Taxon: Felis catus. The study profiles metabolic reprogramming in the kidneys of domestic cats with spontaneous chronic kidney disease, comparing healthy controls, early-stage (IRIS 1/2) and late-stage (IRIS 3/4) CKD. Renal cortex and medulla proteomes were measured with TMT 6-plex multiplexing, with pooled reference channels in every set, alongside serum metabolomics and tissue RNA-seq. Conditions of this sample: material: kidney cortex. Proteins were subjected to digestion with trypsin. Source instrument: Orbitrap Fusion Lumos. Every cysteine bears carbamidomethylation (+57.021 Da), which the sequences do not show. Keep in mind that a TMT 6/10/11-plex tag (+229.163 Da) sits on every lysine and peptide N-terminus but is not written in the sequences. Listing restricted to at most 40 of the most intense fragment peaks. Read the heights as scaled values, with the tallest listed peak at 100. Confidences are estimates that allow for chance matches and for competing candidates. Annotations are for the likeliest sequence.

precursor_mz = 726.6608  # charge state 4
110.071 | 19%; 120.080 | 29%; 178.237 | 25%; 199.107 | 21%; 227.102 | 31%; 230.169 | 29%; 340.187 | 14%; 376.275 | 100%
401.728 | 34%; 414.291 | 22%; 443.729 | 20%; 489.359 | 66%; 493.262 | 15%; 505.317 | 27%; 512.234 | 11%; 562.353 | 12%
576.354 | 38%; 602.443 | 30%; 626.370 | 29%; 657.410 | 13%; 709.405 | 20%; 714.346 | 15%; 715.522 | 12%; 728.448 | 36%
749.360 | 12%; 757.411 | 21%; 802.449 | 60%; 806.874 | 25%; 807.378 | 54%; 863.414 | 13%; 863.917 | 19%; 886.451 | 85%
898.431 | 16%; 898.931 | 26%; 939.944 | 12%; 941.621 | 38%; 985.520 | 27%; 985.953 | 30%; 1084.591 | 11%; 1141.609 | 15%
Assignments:
mz,ion
120.080,Imm-F
199.107,int. TP
227.102,int. PE
230.169,cleaved tag
340.187,int. PEL
376.275,y1
414.291,b2
489.359,y2
602.443,y3
626.370,b4
715.522,y4
757.411,b5
886.451,b6
941.621,y6
985.520,b7
1084.591,b8
1141.609,b9
Candidate: ALPDMEVVGLNFSSATTPELLLK [very high, 99%]
PTMs: only the fixed ones
Elemental formula: C126[13C]8H221N27[15N]2O39S
Precursor error: +0.3 ppm
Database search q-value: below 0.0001
Protein match: AAA+ ATPase domain-containing protein (DYNC1H1, A0ABI7XU61)
Protein positions: 2611-2633
Organism: Felis catus
Neutral mass: 2902.614 Da
Stretches of unproven order: A1-L2, P3-D4, L10-T17, P18-E19